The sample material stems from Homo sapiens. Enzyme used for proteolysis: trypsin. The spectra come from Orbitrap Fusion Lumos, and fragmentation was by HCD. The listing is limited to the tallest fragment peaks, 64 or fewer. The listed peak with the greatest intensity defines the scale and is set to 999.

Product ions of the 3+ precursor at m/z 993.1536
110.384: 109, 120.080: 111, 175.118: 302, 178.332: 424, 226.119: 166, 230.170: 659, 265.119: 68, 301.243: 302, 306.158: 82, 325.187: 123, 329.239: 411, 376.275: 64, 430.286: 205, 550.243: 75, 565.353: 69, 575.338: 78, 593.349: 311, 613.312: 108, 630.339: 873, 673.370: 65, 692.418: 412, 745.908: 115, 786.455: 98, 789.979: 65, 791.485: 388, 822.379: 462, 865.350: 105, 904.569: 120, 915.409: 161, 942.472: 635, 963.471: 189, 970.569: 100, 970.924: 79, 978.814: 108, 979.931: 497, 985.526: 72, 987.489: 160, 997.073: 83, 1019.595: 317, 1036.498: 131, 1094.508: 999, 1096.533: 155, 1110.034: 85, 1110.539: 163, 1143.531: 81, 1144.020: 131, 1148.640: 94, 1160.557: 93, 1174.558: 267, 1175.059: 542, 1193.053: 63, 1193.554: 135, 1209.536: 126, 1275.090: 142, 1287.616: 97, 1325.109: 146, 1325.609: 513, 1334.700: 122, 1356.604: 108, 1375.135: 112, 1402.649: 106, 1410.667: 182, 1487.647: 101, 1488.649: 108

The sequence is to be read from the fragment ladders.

The neutral mass of the precursor (m/z 993.1536, 3+) is 2976.439 Da.

Take water plus a proton (19.018) as the start and read the y series from the C-terminus:
y1 175.118: +156.100 = R
y2 306.158: +131.040 = M
y(n) 630.339: +324.181 = a stretch of undetermined residues
y(n) 963.471: +333.132 = tentatively F + W, or M(+15.99) + W, order unknown
y(n) 1094.508: +131.037 = M
y(n) 1209.536: +115.028 = D
y(n) 1356.604: +147.068 = F
y(n) 1487.647: +131.043 = M
Beyond the last y ion, up to the whole peptide (MH+): 1489.80 = a stretch of undetermined residues

b-ion ladder, read starting at the N-terminus, from a single proton (1.007):
b1 329.239: +328.232 = V with the terminal +229.16
b2 430.286: +101.047 = T
b3 593.349: +163.063 = Y
b4 692.418: +99.069 = V
b5 791.485: +99.067 = V
b6 904.569: +113.084 = L/I
b7 1019.595: +115.026 = D
b8 1148.640: +129.045 = E
b(n) 1334.700: +186.060 = tentatively W, or A + D, or E + G, order unknown

The complement of y 1487.647 lies 156.11 from b 1334.700: R

What the steps support is [TMT6plex]-VTYVVLDE<gap 186.060>RMFDM<gap 333.132><gap 324.181>MR; they leave the rest open. L is written for L/I.

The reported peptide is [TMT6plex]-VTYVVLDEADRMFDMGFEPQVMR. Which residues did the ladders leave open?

Gap 186.060 -> AD (186.064)
Gap 333.132 -> GFE (333.132)
Gap 324.181 -> PQV (324.180)
Whole peptide: calculated 2976.439 Da, measured 2976.439.

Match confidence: 0.99
Annotation:
ion	m/z
immonium F	120.080
y1	175.118
internal-PQ	226.119
whole tag	230.170
internal-TY	265.119
a1	301.243
y2	306.158
internal-PQV	325.187
b1	329.239
b2	430.286
internal-DRMF	550.243
a3	565.353
b3-H2O	575.338
b3	593.349
y5-NH3	613.312
y5	630.339
b4	692.418
b11++	745.908
b5	791.485
y13++	822.379
b6	904.569
y15++	915.409
b14++	942.472
y8	963.471
y16-H2O++	970.924
y16++	979.931
b7	1019.595
b16++	1036.498
y9	1094.508
b17++	1110.034
b17++ 13C	1110.539
b8	1148.640
b18++	1174.558
b18++ 13C	1175.059
y20++	1193.053
y20++ 13C	1193.554
y10	1209.536
y22++	1325.109
b10	1334.700
y11	1356.604
y12	1487.647
y12 13C	1488.649